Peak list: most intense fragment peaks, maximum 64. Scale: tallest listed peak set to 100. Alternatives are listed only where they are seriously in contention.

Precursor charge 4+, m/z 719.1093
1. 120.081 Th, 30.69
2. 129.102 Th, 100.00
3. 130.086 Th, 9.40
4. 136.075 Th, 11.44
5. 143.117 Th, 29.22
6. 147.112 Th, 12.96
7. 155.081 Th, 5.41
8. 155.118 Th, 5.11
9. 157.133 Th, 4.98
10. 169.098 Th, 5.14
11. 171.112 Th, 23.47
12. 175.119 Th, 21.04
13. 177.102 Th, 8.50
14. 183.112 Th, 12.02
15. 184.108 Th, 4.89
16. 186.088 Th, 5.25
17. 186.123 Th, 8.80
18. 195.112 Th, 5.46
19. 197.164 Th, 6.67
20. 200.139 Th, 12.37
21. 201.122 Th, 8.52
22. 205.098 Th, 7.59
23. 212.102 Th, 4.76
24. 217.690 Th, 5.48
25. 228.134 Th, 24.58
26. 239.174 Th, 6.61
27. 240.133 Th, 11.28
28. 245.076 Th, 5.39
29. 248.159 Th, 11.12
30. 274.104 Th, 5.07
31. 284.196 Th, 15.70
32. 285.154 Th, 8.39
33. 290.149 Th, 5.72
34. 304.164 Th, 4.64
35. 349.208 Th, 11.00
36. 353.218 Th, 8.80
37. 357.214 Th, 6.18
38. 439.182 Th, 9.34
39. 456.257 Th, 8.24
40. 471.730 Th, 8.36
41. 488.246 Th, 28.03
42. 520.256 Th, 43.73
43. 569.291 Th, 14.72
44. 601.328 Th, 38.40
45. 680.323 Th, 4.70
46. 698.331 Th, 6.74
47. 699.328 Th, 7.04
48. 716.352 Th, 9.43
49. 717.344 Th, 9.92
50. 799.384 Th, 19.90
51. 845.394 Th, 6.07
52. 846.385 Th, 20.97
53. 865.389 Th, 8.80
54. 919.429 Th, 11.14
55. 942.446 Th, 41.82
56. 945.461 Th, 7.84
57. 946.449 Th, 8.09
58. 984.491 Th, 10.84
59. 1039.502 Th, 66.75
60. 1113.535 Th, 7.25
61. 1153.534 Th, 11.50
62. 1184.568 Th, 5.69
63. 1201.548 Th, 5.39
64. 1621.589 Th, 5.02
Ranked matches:
1. KLDSSADEVNAAKAAFAAEGKTEGYTTK (confidence 99%)
Mods: none
Monoisotopic mass: 2872.4090 Da
Mass error: -0.3 ppm
Intensity explained: 37%
Bonds covered: 14 of 27
Precursor neutral mass: 2872.408 Da
Assignments: 129.102 (y1-H2O), 120.081 (imm(F)), 846.385 (b8), 799.384 (y7), 569.291 (y5), 147.112 (y1), 136.075 (imm(Y)), 248.159 (y2), 349.208 (y3), 984.491 (y9), 717.344 (b7), 130.086 (y1-NH3), 285.154 (y5^2), 945.461 (b9), 1113.535 (y10), 699.328 (b7-H2O), 698.331 (y6), 357.214 (b3), 290.149 (int(AAF)), 1184.568 (y11), 1201.548 (b12), 274.104 (int(SAD)), 680.323 (y6-H2O)

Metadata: Conditions of this sample: material: conidial surface peptides (trypsin shaving); medium: potato dextrose agar. The sample was digested using trypsin. Instrument: Q Exactive HF.